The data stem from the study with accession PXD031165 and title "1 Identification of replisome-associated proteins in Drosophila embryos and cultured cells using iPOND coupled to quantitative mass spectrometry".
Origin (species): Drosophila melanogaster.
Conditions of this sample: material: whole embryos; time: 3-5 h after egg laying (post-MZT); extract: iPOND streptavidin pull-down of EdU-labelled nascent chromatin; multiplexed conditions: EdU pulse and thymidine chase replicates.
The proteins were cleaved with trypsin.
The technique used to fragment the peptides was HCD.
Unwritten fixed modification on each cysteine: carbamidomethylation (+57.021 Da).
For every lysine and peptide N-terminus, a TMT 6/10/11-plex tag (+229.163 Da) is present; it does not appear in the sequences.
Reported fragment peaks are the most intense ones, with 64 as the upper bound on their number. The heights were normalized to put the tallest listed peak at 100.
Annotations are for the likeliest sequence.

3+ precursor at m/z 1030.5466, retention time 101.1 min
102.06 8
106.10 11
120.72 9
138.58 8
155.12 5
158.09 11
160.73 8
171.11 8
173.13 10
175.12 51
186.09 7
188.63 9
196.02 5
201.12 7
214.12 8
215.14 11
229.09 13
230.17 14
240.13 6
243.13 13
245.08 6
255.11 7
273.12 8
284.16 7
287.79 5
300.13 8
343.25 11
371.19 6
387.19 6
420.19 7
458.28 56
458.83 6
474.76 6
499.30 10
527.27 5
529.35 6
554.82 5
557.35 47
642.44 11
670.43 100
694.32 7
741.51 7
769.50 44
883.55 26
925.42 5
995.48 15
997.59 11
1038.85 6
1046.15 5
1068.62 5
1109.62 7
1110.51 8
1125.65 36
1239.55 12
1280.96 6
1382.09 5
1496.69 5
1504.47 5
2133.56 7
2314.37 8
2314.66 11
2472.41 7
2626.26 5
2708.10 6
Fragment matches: imm E (102.06), y1-NH3 (158.09), internal GI (171.11), internal SI-CO (173.13), y1 (175.12), internal NA (186.09), internal SI (201.12), internal VN (214.12), internal LE-CO (215.14), internal NN (229.09), tag ion (230.17), internal LE (243.13), internal EN(deam) (245.08), y2-NH3 (273.12), internal NNA (300.13), b1 (343.25), internal LEQ (371.19), internal ELGS (387.19), y3-NH3 (420.19), b2 (458.28), a3 (529.35), b3 (557.35), a4 (642.44), b4 (670.43), y5 (694.32), a5 (741.51), b5 (769.50), b6 (883.55), y8 (995.48), b7 (997.59), b8 (1068.62), y9 (1110.51), b9 (1125.65), y10 (1239.55), y13 (1496.69)
Candidate: IDVLVNNAGILELGSIEN(deam)TSLEQFDR
Posterior probability: 0.99
Modifications: deamidation on N18 | Chemical formula: C132[13C]4H222N33[15N]O47 | Error: +1.6 ppm | Share of listed intensity explained: 76% | Species: Drosophila melanogaster | Measured neutral mass: 3088.618 Da | Residues the ladder does not order: I10-L13, G14-I16, T19-L21, E22-D25